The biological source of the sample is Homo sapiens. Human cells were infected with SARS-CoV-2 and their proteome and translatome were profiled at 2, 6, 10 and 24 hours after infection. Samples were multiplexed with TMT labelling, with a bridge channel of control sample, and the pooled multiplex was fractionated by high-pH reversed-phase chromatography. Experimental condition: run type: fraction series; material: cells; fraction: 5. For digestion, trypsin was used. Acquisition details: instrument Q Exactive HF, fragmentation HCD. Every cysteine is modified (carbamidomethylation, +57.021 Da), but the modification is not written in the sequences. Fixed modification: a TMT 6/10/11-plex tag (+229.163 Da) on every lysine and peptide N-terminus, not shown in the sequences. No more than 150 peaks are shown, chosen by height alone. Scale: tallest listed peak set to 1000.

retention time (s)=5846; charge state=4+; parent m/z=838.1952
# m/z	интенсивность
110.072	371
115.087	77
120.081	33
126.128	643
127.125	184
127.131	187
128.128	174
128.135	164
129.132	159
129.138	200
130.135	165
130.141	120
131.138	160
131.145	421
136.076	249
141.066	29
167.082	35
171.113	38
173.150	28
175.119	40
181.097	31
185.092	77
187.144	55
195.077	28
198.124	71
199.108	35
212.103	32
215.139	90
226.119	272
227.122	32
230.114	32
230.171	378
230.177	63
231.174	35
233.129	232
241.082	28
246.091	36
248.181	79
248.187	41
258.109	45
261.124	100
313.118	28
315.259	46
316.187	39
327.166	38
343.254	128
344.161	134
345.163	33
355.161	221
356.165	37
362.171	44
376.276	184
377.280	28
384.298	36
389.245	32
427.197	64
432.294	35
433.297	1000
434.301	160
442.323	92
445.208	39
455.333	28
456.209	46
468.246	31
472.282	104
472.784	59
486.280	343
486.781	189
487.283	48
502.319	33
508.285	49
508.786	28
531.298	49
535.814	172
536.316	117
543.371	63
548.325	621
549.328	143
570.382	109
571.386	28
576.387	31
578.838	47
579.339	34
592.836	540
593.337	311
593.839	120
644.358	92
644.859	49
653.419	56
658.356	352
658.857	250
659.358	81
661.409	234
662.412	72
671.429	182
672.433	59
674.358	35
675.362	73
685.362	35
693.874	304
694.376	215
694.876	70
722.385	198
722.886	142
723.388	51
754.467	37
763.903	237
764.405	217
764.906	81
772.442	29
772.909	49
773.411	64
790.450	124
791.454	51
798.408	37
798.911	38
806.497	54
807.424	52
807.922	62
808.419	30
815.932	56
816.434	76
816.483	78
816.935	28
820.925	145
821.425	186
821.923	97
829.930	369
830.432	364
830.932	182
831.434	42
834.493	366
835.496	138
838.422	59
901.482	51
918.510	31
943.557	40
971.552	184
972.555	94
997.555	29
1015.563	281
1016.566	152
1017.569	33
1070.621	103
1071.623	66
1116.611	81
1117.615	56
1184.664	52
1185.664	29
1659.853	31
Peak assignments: [(110.072, "immonium H"), (126.128, "tag reporter"), (127.125, "tag reporter"), (127.131, "tag reporter"), (128.128, "tag reporter"), (128.135, "tag reporter"), (129.132, "tag reporter"), (129.138, "tag reporter"), (130.135, "tag reporter"), (130.141, "tag reporter"), (131.138, "tag reporter"), (131.145, "tag reporter"), (136.076, "immonium Y"), (171.113, "TP-CO internal"), (181.097, "TP-H2O internal"), (187.144, "TI-CO internal"), (198.124, "PQ-CO internal"), (199.108, "TP internal"), (212.103, "NP internal"), (215.139, "TI internal"), (226.119, "PQ internal"), (227.122, "PQ internal iso1"), (230.114, "QT internal"), (230.171, "intact tag"), (231.174, "intact tag iso1"), (233.129, "PY-CO internal"), (246.091, "NM internal"), (258.109, "QE internal"), (261.124, "PY internal"), (315.259, "a1"), (316.187, "TTI internal"), (327.166, "TPQ internal"), (343.254, "b1"), (344.161, "PYT-H2O internal"), (345.163, "PYT-H2O internal iso1"), (355.161, "PQE internal"), (356.165, "PQE internal iso1"), (362.171, "PYT internal"), (376.276, "y1"), (377.280, "y1 iso1"), (433.297, "y2"), (434.301, "y2 iso1"), (442.323, "b2"), (456.209, "TPQE internal"), (468.246, "PQEI internal"), (486.280, "b6²⁺"), (486.781, "b6²⁺ iso1"), (487.283, "b6²⁺ iso2"), (508.285, "y7²⁺"), (508.786, "y7²⁺ iso1"), (531.298, "y3-NH3"), (535.814, "b7²⁺"), (536.316, "b7²⁺ iso1"), (548.325, "y3"), (549.328, "y3 iso1"), (570.382, "b3"), (571.386, "b3 iso1"), (592.836, "b8²⁺"), (593.337, "b8²⁺ iso1"), (593.839, "b8²⁺ iso2"), (653.419, "b4-H2O"), (658.356, "b9²⁺"), (658.857, "b9²⁺ iso1"), (659.358, "b9²⁺ iso2"), (661.409, "y4"), (662.412, "y4 iso1"), (671.429, "b4"), (672.433, "b4 iso1"), (685.362, "b10-NH3²⁺"), (693.874, "b10²⁺"), (694.376, "b10²⁺ iso1"), (694.876, "b10²⁺ iso2"), (722.385, "b11²⁺"), (722.886, "b11²⁺ iso1"), (723.388, "b11²⁺ iso2"), (763.903, "b12-H2O²⁺"), (764.405, "b12-H2O²⁺ iso1"), (764.906, "b12-H2O²⁺ iso2"), (772.442, "y5-H2O"), (772.909, "b12²⁺"), (773.411, "b12²⁺ iso1"), (790.450, "y5"), (791.454, "y5 iso1"), (806.497, "a5"), (816.483, "b5-H2O"), (820.925, "b13-H2O²⁺"), (821.425, "b13-NH3²⁺"), (821.923, "b13-NH3²⁺ iso1"), (829.930, "b13²⁺"), (830.432, "b13²⁺ iso1"), (830.932, "b13²⁺ iso2"), (831.434, "b13²⁺ iso3"), (834.493, "b5"), (835.496, "b5 iso1"), (901.482, "y6-NH3"), (918.510, "y6"), (943.557, "a6"), (971.552, "b6"), (972.555, "b6 iso1"), (997.555, "y7-H2O"), (1015.563, "y7"), (1016.566, "y7 iso1"), (1017.569, "y7 iso2"), (1070.621, "b7"), (1071.623, "b7 iso1"), (1116.611, "y8"), (1117.615, "y8 iso1"), (1184.664, "b8"), (1185.664, "b8 iso1")]
Best match: IVQTYHVNMAGTNPYTTITPQEIN(+0.98)GK
Match probability: 0.99
Modifications: deamidation on N24
Calculated monoisotopic mass: 3348.7430 Da
Bonds covered: 21 of 25
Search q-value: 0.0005
Protein: Alpha-actinin-1 (ACTN1, P12814)
Order not shown by the fragments: P14-I18